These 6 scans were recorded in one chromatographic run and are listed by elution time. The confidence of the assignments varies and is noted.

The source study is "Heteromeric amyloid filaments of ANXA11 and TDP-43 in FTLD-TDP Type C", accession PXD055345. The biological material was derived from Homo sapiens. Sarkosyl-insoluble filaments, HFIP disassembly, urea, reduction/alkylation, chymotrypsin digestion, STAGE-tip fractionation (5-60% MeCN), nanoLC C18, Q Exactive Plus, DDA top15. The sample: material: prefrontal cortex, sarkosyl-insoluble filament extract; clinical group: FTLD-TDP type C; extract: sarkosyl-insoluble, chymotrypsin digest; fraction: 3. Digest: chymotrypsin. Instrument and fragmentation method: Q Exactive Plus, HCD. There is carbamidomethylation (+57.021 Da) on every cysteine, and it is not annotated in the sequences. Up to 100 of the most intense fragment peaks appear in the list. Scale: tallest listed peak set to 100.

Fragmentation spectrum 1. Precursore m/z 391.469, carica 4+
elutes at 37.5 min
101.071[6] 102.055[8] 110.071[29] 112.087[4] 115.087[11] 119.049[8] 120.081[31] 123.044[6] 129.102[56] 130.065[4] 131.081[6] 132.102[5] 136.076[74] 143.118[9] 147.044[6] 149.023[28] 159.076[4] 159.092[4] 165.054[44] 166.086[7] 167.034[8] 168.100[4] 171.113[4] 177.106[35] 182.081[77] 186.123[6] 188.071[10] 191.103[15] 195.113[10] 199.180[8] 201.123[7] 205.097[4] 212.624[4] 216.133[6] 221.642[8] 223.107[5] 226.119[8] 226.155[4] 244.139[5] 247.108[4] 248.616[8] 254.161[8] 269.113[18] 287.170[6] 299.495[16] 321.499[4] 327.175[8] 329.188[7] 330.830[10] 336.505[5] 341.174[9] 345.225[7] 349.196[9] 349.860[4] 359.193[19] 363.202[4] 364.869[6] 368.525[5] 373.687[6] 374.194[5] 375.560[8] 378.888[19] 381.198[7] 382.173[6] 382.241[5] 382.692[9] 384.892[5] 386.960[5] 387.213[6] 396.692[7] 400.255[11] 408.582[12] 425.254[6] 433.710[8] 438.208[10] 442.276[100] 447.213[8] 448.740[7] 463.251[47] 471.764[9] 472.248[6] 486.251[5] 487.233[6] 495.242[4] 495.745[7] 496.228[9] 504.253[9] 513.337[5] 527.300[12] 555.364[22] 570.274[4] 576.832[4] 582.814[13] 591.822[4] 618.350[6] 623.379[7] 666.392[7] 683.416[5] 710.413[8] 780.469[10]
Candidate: RSHDGKTPQLPRGL isolated at M+1
ID confidence: confident
Competing matches: n/a
Share of listed intensity explained: 28%
Organism: Homo sapiens
Peak annotations: [(132.102, "y(1)"), (345.225, "y(3)"), (442.276, "y(4)"), (221.642, "y(4)++"), (555.364, "y(5)"), (683.416, "y(6)"), (780.469, "y(7)"), (244.139, "b(2)"), (381.198, "b(3)"), (191.103, "b(3)++"), (496.228, "b(4)"), (248.616, "b(4)++"), (341.174, "b(6)++"), (504.253, "b(9)++"), (336.505, "b(9)+++"), (171.113, "y(2)-H2O"), (425.254, "y(4)-NH3"), (666.392, "y(6)-NH3"), (582.814, "y(11)-NH3++"), (382.692, "b(7)-H2O++"), (495.242, "b(9)-H2O++"), (495.745, "b(9)-NH3++"), (386.960, "precursor-NH3++++"), (287.170, "internal GKT"), (438.208, "internal HDGK"), (101.071, "imm. Q"), (110.071, "imm. H"), (112.087, "imm. R-NH3"), (387.213, "precursor-NH3++++ M+1")]

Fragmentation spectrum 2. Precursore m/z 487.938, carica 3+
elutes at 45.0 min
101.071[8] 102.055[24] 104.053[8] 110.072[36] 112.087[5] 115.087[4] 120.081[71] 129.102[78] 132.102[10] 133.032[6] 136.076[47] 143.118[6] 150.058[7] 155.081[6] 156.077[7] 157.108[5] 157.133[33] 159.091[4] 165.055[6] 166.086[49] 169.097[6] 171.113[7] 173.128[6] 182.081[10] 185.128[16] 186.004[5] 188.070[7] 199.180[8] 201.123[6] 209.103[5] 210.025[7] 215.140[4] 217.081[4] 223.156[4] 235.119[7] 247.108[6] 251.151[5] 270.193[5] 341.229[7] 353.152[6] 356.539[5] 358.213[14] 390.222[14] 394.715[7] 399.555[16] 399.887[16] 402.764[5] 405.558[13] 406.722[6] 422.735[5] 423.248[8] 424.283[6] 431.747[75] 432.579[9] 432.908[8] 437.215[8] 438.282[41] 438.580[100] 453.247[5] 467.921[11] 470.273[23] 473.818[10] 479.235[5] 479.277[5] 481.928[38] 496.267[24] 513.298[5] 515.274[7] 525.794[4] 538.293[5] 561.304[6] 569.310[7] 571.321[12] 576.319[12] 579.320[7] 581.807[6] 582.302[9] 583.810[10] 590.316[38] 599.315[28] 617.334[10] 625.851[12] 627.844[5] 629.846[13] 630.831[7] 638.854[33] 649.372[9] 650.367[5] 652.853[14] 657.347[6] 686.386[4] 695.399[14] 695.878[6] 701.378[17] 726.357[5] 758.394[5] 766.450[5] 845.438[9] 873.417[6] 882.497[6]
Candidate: RALEEGRVREVF isolated at M+1
ID confidence: confident
Competing matches: n/a
Share of listed intensity explained: 32%
Organism: Homo sapiens
Peak annotations: [(166.086, "y(1)"), (649.372, "y(5)"), (431.747, "y(7)++"), (496.267, "y(8)++"), (617.334, "y(10)++"), (652.853, "y(11)++"), (341.229, "b(3)"), (470.273, "b(4)"), (599.315, "b(5)"), (406.722, "b(7)++"), (453.247, "b(4)-NH3"), (525.794, "b(9)-NH3++"), (590.316, "b(10)-NH3++"), (571.321, "a(5)"), (481.928, "precursor-NH3+++"), (102.055, "imm. E"), (112.087, "imm. R-NH3"), (120.081, "imm. F")]

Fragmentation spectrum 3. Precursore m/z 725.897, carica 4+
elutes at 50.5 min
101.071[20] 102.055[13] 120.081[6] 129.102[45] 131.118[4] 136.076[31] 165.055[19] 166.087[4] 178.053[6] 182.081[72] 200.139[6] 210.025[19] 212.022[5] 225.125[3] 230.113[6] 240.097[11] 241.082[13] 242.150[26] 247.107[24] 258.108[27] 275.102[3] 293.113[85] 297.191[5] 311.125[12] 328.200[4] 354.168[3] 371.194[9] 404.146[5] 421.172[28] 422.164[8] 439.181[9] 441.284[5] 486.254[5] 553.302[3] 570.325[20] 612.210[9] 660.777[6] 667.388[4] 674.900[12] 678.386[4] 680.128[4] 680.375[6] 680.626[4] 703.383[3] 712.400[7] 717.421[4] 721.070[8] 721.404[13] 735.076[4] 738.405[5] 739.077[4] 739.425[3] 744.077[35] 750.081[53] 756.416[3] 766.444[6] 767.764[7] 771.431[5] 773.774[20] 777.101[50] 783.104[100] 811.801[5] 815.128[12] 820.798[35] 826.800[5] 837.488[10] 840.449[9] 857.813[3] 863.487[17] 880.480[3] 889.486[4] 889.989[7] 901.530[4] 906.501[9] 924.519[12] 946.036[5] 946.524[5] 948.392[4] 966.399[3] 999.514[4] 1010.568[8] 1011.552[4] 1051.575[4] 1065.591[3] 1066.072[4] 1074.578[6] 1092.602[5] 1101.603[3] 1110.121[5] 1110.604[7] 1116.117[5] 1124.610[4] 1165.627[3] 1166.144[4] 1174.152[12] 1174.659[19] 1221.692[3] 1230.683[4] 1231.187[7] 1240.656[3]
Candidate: KAQLEPVASPAKKPKVQSGSESVIQEY isolated at M+2
ID confidence: confident
Competing matches: n/a
Share of listed intensity explained: 60%
Organism: Homo sapiens
Peak annotations: [(182.081, "y(1)"), (311.125, "y(2)"), (439.181, "y(3)"), (200.139, "b(2)"), (328.200, "b(3)"), (441.284, "b(4)"), (570.325, "b(5)"), (766.444, "b(7)"), (837.488, "b(8)"), (924.519, "b(9)"), (1092.602, "b(11)"), (674.900, "b(13)++"), (721.070, "b(21)+++"), (1124.610, "b(22)++"), (750.081, "b(22)+++"), (1174.152, "b(23)++"), (783.104, "b(23)+++"), (1230.683, "b(24)++"), (820.798, "b(24)+++"), (863.487, "b(25)+++"), (906.501, "b(26)+++"), (293.113, "y(2)-H2O"), (421.172, "y(3)-H2O"), (553.302, "b(5)-NH3"), (1116.117, "b(22)-NH3++"), (1165.627, "b(23)-NH3++"), (1221.692, "b(24)-H2O++"), (230.113, "internal QE-CO"), (240.097, "internal QE-H2O"), (242.150, "internal QL"), (258.108, "internal QE"), (297.191, "internal PAK"), (371.194, "internal QLE"), (101.071, "imm. Q"), (102.055, "imm. E"), (136.076, "imm. Y"), (721.404, "b(21)+++ M+1"), (1174.659, "b(23)++ M+1"), (1231.187, "b(24)++ M+1")]

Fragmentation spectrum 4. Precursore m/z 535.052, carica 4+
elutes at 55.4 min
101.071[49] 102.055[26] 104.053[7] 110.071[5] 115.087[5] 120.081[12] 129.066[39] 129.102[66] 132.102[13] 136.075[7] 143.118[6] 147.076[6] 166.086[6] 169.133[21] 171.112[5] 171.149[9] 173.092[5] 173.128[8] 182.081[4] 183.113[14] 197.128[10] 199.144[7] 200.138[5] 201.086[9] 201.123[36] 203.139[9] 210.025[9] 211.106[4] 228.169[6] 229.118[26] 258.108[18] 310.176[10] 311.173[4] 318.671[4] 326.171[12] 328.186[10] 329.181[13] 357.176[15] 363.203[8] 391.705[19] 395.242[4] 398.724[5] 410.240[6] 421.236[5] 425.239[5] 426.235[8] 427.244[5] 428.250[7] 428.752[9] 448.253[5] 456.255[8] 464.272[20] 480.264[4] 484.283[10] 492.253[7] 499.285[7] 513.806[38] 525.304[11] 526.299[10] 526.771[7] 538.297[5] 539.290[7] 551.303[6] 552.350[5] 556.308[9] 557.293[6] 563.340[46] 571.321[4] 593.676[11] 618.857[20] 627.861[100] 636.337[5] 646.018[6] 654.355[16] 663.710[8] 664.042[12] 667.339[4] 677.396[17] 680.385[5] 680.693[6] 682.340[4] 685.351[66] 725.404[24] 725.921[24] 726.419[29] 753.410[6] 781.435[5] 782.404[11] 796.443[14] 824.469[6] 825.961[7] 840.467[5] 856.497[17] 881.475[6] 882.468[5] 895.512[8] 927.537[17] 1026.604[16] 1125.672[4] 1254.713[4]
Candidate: GAEVKAEPVEVVAPRGKSGAAL isolated at M+2
ID confidence: confident
Competing matches: n/a
Share of listed intensity explained: 69%
Organism: Homo sapiens
Peak annotations: [(132.102, "y(1)"), (203.139, "y(2)"), (856.497, "y(9)"), (428.752, "y(9)++"), (927.537, "y(10)"), (464.272, "y(10)++"), (1026.604, "y(11)"), (513.806, "y(11)++"), (1125.672, "y(12)"), (563.340, "y(12)++"), (1254.713, "y(13)"), (627.861, "y(13)++"), (677.396, "y(14)++"), (725.921, "y(15)++"), (484.283, "y(15)+++"), (825.961, "y(17)++"), (593.676, "y(18)+++"), (129.066, "b(2)"), (258.108, "b(3)"), (357.176, "b(4)"), (556.308, "b(6)"), (685.351, "b(7)"), (782.404, "b(8)"), (391.705, "b(8)++"), (881.475, "b(9)"), (618.857, "y(13)-H2O++"), (781.435, "y(16)-H2O++"), (538.297, "b(6)-H2O"), (667.339, "b(7)-H2O"), (101.071, "a(2)"), (329.181, "a(4)"), (143.118, "internal VA-CO"), (169.133, "internal PV-CO"), (171.112, "internal VA"), (171.149, "internal VV-CO"), (173.092, "internal AE-CO"), (197.128, "internal PV"), (199.144, "internal VV"), (200.138, "internal KA"), (201.086, "internal AE"), (201.123, "internal EV-CO"), (211.106, "internal EV-H2O"), (228.169, "internal VK"), (229.118, "internal EV"), (310.176, "internal VEV-H2O"), (326.171, "internal EPV"), (328.186, "internal VEV"), (425.239, "internal PVEV"), (426.235, "internal KAEP"), (428.250, "internal AEVK"), (102.055, "imm. E"), (726.419, "y(15)++ M+1")]

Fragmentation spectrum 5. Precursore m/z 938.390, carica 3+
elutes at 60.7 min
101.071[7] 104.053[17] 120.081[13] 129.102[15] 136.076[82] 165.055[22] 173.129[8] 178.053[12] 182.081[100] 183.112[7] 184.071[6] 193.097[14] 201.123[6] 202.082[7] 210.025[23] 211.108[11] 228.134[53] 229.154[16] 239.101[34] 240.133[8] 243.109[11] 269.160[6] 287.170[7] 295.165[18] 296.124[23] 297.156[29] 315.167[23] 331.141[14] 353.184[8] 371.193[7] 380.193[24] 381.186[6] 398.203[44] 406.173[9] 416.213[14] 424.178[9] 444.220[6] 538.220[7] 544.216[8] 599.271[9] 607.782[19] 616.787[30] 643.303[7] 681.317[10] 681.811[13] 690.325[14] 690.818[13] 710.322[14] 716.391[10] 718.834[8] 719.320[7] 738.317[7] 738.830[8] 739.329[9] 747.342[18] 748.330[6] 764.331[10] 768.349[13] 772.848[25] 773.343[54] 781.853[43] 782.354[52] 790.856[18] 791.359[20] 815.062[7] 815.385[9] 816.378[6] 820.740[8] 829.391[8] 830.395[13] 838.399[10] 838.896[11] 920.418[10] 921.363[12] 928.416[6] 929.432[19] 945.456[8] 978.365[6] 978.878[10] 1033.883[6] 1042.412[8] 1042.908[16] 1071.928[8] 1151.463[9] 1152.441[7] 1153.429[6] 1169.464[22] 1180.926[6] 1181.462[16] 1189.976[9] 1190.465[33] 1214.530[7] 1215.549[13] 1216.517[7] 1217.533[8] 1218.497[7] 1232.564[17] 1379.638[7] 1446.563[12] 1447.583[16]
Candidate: LNSTPGGGSGMGGSGM(ox)GGYGRDGMDNQGGY isolated at M+3
ID confidence: tentative
Competing matches: LNSTPGGGSGM(ox)GGSGMGGYGRDGMDNQGGY isolated at M+3 (doubtful); LNSTP(ox)GGGSGMGGSGMGGYGRDGMDNQGGY isolated at M+3 (doubtful)
Organism: Homo sapiens
Peak annotations (top candidate): [(182.081, "y(1)"), (239.101, "y(2)"), (296.124, "y(3)"), (424.178, "y(4)"), (538.220, "y(5)"), (1169.464, "y(11)"), (1446.563, "y(14)"), (228.134, "b(2)"), (315.167, "b(3)"), (416.213, "b(4)"), (1217.533, "b(15)"), (406.173, "y(4)-H2O"), (1151.463, "y(11)-H2O"), (1152.441, "y(11)-NH3"), (211.108, "b(2)-NH3"), (297.156, "b(3)-H2O"), (398.203, "b(4)-H2O"), (287.170, "a(3)"), (184.071, "internal GGS-H2O"), (202.082, "internal GGS"), (243.109, "internal QGG"), (101.071, "imm. Q"), (104.053, "imm. M"), (136.076, "imm. Y")]

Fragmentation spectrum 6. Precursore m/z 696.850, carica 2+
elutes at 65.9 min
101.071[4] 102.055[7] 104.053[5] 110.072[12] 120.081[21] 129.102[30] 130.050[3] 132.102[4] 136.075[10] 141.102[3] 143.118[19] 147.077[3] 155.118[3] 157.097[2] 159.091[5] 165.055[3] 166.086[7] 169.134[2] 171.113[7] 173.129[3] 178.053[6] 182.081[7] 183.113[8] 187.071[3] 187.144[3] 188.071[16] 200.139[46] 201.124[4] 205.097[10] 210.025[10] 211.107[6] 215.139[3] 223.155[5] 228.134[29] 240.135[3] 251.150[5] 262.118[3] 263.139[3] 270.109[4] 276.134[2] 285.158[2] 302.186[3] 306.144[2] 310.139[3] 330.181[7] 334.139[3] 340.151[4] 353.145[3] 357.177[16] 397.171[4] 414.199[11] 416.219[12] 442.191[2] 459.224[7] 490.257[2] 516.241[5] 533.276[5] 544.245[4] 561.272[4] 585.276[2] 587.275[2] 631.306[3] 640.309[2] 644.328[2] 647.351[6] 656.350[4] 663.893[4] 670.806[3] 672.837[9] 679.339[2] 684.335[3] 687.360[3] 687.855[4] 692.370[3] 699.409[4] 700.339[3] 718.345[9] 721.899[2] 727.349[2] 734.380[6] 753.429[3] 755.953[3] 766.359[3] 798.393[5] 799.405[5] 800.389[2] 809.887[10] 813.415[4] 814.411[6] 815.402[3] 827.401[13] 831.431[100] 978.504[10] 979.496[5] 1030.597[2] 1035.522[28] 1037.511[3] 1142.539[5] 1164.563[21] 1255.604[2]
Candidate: NLEGFPSGSQSRL isolated at M+1
ID confidence: confident
Competing matches: n/a
Share of listed intensity explained: 51%
Organism: Homo sapiens
Peak annotations: [(132.102, "y(1)"), (647.351, "y(6)"), (734.380, "y(7)"), (831.431, "y(8)"), (416.219, "y(8)++"), (978.504, "y(9)"), (1035.522, "y(10)"), (1164.563, "y(11)"), (228.134, "b(2)"), (357.177, "b(3)"), (414.199, "b(4)"), (561.272, "b(5)"), (813.415, "y(8)-H2O"), (814.411, "y(8)-NH3"), (211.107, "b(2)-NH3"), (340.151, "b(3)-NH3"), (397.171, "b(4)-NH3"), (544.245, "b(5)-NH3"), (640.309, "b(6)-H2O"), (727.349, "b(7)-H2O"), (200.139, "a(2)"), (533.276, "a(5)"), (187.071, "internal EG"), (205.097, "internal GF"), (334.139, "internal EGF"), (101.071, "imm. Q"), (102.055, "imm. E"), (120.081, "imm. F")]